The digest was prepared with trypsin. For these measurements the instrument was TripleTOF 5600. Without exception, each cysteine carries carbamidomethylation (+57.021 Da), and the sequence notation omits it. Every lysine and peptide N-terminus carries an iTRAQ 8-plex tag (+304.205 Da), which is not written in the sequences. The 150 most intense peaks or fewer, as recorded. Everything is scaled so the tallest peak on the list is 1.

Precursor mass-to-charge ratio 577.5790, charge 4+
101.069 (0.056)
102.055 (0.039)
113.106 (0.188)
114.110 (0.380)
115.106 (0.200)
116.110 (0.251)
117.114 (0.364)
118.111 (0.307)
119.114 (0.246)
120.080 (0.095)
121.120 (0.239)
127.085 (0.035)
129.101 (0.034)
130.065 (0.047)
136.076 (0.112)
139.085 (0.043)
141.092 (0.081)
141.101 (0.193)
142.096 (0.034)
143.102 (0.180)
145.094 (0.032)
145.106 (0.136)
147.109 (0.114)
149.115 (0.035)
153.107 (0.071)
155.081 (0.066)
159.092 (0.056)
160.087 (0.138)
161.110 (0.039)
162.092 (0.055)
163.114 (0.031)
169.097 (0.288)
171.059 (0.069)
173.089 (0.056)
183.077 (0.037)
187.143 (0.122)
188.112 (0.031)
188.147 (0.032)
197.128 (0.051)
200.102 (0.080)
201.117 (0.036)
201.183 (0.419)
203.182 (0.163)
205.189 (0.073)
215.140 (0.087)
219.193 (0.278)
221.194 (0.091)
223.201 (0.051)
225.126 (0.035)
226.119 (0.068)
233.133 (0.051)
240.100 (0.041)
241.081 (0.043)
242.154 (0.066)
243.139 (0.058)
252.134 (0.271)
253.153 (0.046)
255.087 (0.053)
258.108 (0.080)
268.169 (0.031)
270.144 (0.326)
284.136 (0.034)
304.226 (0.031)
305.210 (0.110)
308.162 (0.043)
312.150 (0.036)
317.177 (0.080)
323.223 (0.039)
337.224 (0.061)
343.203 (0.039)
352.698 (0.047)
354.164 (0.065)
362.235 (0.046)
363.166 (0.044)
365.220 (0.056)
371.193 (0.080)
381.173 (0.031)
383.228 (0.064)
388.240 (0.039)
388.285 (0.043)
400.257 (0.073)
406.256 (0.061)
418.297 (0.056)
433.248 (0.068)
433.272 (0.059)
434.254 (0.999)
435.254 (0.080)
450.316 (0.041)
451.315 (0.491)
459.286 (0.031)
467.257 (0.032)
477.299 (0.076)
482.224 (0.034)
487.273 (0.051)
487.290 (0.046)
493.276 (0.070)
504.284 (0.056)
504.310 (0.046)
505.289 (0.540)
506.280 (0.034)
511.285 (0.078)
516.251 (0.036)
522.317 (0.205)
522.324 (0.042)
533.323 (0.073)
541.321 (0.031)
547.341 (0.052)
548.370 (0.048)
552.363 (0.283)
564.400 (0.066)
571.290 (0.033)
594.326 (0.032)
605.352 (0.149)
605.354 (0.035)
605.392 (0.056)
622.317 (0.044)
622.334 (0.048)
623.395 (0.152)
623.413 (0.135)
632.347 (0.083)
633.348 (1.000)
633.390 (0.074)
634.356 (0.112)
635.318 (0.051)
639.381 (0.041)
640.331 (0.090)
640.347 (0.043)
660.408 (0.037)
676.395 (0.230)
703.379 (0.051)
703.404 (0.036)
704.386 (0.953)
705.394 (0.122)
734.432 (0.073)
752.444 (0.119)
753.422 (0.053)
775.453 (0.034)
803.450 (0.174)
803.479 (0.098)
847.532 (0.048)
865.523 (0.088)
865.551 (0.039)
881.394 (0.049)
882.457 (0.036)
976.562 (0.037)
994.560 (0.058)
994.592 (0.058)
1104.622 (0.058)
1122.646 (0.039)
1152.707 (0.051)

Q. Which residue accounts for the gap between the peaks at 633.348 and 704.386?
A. gap=71.038; residue=alanine (A); residue mass=71.037

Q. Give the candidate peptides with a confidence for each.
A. EAQAVPATLQELEATK, secure

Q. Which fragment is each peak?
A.
451.32,y1 +K
552.36,y2 +T
623.40,y3 +A
752.44,y4 +E
865.52,y5 +L
433.27,y5++
994.56,y6 +E
434.25,b1 +E
505.29,b2 +A
633.35,b3 +Q
704.39,b4 +A
803.45,b5 +V
268.17,y2-NH3++
605.39,y3-H2O
734.43,y4-H2O
976.56,y6-H2O
1104.62,y7-H2O
487.27,b2-H2O
406.26,a1
477.30,a2
605.35,a3
775.45,a5
141.10,PA-CO internal
155.08,AT-H2O internal
169.10,PA internal
173.09,AT internal
187.14,TL-CO internal
197.13,VP internal
200.10,AQ internal
215.14,TL internal
252.13,PAT-H2O internal
258.11,QE internal
270.14,PAT internal
371.19,LQE internal
383.23,PATL internal
511.29,PATLQ internal
640.33,PATLQE internal
102.06,immonium E
305.21,whole tag
113.11,reporter
114.11,reporter
115.11,reporter
116.11,reporter
117.11,reporter
118.11,reporter
119.11,reporter
121.12,reporter
188.15,TL-CO internal M+1
435.25,b1 M+1
634.36,b3 M+1
705.39,b4 M+1

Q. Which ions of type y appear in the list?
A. y1, y2, y3, y4, y5 and y6.